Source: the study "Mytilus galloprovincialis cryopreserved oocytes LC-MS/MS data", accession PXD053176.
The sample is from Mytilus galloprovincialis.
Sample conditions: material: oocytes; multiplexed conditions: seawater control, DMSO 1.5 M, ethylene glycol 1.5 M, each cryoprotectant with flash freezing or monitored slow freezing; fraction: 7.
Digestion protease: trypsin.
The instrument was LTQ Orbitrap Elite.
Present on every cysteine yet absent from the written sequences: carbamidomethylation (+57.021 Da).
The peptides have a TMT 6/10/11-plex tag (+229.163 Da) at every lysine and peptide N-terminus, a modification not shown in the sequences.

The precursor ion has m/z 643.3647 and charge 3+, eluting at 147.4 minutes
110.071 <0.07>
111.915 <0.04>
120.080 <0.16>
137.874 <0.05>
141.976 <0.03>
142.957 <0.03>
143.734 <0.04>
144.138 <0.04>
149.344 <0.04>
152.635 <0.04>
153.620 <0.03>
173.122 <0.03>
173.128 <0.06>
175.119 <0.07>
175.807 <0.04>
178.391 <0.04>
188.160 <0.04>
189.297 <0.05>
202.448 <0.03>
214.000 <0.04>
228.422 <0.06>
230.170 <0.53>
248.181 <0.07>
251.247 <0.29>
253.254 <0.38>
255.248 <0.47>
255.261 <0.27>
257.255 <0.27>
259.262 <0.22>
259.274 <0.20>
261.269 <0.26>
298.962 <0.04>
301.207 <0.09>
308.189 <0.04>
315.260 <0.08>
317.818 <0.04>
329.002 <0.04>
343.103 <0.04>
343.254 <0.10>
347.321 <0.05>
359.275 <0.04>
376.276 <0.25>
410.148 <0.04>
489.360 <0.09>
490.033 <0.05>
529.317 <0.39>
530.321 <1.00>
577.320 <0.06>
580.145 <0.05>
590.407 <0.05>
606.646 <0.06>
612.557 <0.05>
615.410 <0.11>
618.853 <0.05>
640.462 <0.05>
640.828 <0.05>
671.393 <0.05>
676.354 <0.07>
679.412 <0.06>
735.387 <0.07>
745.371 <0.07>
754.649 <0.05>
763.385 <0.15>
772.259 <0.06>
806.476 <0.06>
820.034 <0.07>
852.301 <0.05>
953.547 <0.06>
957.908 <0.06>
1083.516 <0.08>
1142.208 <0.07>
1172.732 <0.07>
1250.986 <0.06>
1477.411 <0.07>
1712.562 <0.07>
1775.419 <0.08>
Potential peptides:
  LGEM[Oxidation]SIVFDTTLK (confidence 99%)
Error: -1.0 ppm
Bond coverage: 9 of 12
From protein: VWFD domain-containing protein (MGAL_10B092382A, A0A8B6HNF8)
Protein's organism: Mytilus galloprovincialis
Interpreted peaks: y(1) (376.276); y(2) (489.360); y(3) (590.407); y(5) (806.476); y(6) (953.547); b(1) (343.254); b(3) (529.317); b(4) (676.354); b(5) (763.385); b(5)-H2O (745.371); a(1) (315.260); a(5) (735.387); immonium F (120.080); intact tag (230.170)